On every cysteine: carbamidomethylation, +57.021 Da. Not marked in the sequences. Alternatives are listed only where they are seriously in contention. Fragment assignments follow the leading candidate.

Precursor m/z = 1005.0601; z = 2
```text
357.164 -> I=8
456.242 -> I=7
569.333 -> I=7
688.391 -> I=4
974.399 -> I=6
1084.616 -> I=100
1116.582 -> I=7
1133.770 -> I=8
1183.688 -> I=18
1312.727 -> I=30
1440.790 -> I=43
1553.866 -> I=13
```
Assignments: 688.391: y6, 1084.616: y9, 1183.688: y10, 1312.727: y11, 1440.790: y12, 1553.866: y13, 456.242: b4, 569.333: b5
First choice: VLDQLQEVPIWLELASR
Estimated confidence: fairly high
Modified residues: none | Molecular formula: C92H149N23O27 | Share of listed intensity explained: 88% | Backbone bonds with an ion: 6 of 16 | Precursor neutral mass: 2008.106 Da

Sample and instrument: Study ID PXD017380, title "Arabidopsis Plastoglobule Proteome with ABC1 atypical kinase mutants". The sample was sourced from Arabidopsis thaliana. Recorded for this sample: strain: Col-0; time: 2.5 weeks growth; medium: soil, 16 hour photoperiod. Proteolysis: trypsin. The spectra were recorded on Q Exactive.